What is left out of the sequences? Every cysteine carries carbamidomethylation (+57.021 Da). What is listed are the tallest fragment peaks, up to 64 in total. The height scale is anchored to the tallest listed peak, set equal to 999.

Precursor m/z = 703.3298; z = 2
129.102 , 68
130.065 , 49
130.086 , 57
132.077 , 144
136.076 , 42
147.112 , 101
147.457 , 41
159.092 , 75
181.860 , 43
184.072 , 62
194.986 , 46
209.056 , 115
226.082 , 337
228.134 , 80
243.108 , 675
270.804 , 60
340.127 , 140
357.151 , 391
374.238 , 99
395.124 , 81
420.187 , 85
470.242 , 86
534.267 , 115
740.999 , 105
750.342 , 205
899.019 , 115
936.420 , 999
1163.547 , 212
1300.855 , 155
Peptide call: NQNIWSECNLK 99%
Formula: C59H92N18O20S
Mass error: -0.4 ppm
Explained intensity: 74%
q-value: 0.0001
Precursor neutral mass: 1404.645 Da
Order taken from the database: N1-Q2, S6-E7, N9-L10
Peak labels: {"129.10": "y1-H2O", "130.09": "y1-NH3", "147.11": "y1", "159.09": "imm. W", "226.08": "b2-NH3", "228.13": "internal-NI", "243.11": "b2", "340.13": "b3-NH3", "357.15": "b3", "374.24": "y3", "534.27": "y4", "750.34": "y6", "936.42": "y7", "1163.55": "y9"}

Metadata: Sample from Plasmodium falciparum 3D7. Saponin-lysed parasites; YnMyr-labelled proteins clicked to AzTB biotin, neutravidin-enriched, reduced, alkylated, on-bead trypsin digested, StageTip desalted; nanoLC C18 50 cm, Q Exactive DDA HCD, label-free quantification. Sample details: strain: 3D7; material: schizont-stage parasites (saponin-lysed infected erythrocytes); treatment: vehicle (DMSO); time: 11 hours labelling, 34 to 45 hours post-invasion; medium: RPMI 1640 with Albumax II; extract: YnMyr-labelled proteins, neutravidin enriched. Enzyme: trypsin. The mass spectrometer used for acquisition was Q Exactive.